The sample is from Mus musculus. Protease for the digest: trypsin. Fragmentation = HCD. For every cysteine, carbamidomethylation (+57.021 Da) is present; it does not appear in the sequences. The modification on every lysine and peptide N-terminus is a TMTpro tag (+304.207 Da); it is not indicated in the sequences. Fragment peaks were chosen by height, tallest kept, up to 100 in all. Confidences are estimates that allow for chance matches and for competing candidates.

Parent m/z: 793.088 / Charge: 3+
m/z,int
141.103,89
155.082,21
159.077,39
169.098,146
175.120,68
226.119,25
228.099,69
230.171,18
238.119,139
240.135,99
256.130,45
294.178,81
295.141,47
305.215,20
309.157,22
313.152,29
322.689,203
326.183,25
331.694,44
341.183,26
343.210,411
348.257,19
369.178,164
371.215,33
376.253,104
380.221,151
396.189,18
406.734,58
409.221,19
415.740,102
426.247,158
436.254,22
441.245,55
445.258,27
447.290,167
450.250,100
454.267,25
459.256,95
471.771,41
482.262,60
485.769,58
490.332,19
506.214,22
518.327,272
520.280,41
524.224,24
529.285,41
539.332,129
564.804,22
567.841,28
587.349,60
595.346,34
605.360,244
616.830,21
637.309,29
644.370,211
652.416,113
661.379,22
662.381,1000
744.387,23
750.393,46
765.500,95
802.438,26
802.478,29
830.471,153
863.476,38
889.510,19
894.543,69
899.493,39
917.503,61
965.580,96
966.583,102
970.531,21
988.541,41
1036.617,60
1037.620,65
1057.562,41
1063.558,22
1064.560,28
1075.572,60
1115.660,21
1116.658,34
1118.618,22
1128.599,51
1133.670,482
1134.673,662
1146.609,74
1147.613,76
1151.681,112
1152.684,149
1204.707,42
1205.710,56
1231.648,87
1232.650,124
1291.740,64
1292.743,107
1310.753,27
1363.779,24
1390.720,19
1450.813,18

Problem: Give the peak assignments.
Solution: 175.120 [y1], 343.210 [y3], 524.224 [y4], 637.309 [y5], 750.393 [y6], 863.476 [y7], 1063.558 [y9], 1231.648 [y11], 376.253 [b1], 447.290 [b2], 518.327 [b3], 605.360 [b4], 662.381 [b5], 830.471 [b7], 917.503 [b8], 988.541 [b9], 1075.572 [b10], 1146.609 [b11], 326.183 [y3-NH3], 426.247 [y4-H3PO4], 506.214 [y4-H2O], 539.332 [y5-H3PO4], 652.416 [y6-H3PO4], 765.500 [y7-H3PO4], 894.543 [y8-H3PO4], 965.580 [y9-H3PO4], 1036.617 [y10-H3PO4], 1133.670 [y11-H3PO4], 1204.707 [y12-H3PO4], 1291.740 [y13-H3PO4], 587.349 [b4-H2O], 644.370 [b5-H2O], 899.493 [b8-H2O], 970.531 [b9-H2O], 1057.562 [b10-H2O], 1128.599 [b11-H2O], 348.257 [a1], 490.332 [a3], 802.478 [a7], 889.510 [a8], 1118.618 [a11], 141.103 [internal-PA-CO], 155.082 [internal-GP], 159.077 [internal-AS], 169.098 [internal-PA], 226.119 [internal-GPA], 238.119 [internal-PAS-H2O], 240.135 [internal-APA], 256.130 [internal-PAS], 313.152 [internal-ASGP], 369.178 [internal-PAAE], 482.262 [internal-PAAEI], 595.346 [internal-PAAEIL], 305.215 [whole tag], 966.583 [y9-H3PO4 isotope], 1037.620 [y10-H3PO4 isotope], 1064.560 [y9 isotope], 1134.673 [y11-H3PO4 isotope], 1147.613 [b11 isotope], 1205.710 [y12-H3PO4 isotope], 1232.650 [y11 isotope]

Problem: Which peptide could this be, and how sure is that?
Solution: AAASGPASASAPAAEILLT[+79.9663]PAR, confident, 99%

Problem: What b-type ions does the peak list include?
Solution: b1, b2, b3, b4, b5, b7, b8, b9, b10 and b11.